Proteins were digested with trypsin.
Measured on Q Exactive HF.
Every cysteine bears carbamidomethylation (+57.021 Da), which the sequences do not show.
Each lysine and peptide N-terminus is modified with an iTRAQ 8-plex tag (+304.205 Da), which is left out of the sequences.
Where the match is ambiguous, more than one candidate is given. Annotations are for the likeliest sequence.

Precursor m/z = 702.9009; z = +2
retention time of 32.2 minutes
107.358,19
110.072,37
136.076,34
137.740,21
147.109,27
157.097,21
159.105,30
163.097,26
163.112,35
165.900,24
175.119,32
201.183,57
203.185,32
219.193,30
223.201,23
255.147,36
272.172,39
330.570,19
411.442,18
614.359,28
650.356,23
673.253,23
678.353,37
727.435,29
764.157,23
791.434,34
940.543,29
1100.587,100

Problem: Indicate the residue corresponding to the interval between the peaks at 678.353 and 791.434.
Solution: They sit 113.081 apart, and that matches leucine or isoleucine (L/I) (residue mass 113.084).

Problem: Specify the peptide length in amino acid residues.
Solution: 9 residues.

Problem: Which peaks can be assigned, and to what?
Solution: 175.119 y(1)+ | 255.147 y(2)-NH3+ | 272.172 y(2)+ | 614.359 y(5)+ | 650.356 a(3)+ | 678.353 b(3)+ | 727.435 y(6)+ | 791.434 b(4)+ | 940.543 y(8)+

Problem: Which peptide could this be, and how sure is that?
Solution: CNVIITQPR, high

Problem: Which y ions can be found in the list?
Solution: y1, y2, y5, y6 and y8.

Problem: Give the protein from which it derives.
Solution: ATP-dependent RNA helicase DHX30 (A0A8C2SF49), residues 510 to 518 (other genes whose proteins hold it: 3).

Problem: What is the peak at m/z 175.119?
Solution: That's y(1)+ at m/z 175.119, in other words the last residue (R), charge 1+.